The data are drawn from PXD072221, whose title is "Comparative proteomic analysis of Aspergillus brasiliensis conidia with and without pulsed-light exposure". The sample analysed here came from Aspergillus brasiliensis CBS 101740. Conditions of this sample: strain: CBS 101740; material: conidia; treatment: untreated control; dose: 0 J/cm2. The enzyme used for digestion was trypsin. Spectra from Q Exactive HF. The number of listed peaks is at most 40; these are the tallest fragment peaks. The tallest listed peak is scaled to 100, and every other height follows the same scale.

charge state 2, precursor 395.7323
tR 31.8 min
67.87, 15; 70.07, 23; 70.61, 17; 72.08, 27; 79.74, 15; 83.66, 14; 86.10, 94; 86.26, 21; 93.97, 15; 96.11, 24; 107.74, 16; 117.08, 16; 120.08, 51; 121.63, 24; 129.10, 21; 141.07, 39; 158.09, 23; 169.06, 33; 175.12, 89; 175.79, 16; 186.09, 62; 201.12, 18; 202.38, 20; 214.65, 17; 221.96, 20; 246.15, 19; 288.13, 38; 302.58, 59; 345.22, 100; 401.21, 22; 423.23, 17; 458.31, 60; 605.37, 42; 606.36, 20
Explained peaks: {"y1 +R": 175.12, "y2 +A": 246.15, "y3 +V": 345.22, "y4 +L": 458.31, "y5 +F": 605.37, "b2 +AN": 186.09, "b2-17": 169.06, "a2": 158.09, "Imm-V": 72.08, "Imm-L/I": 86.10, "Imm-F": 120.08}
Best match: ANFLVAR
Confidence in the match: 0.99
Also possible: none
PTMs: none; Molecular formula: C36H59N11O9; Theoretical neutral mass: 789.4497 Da; Precursor mass error: +0.4 ppm; Explained intensity: 54%; Bonds covered: 5 of 6; Protein: RNB domain-containing protein (ASPBRDRAFT_53918, A0A1L9UQA1); Location: 959-965; Residues whose order the peaks leave open: A1-N2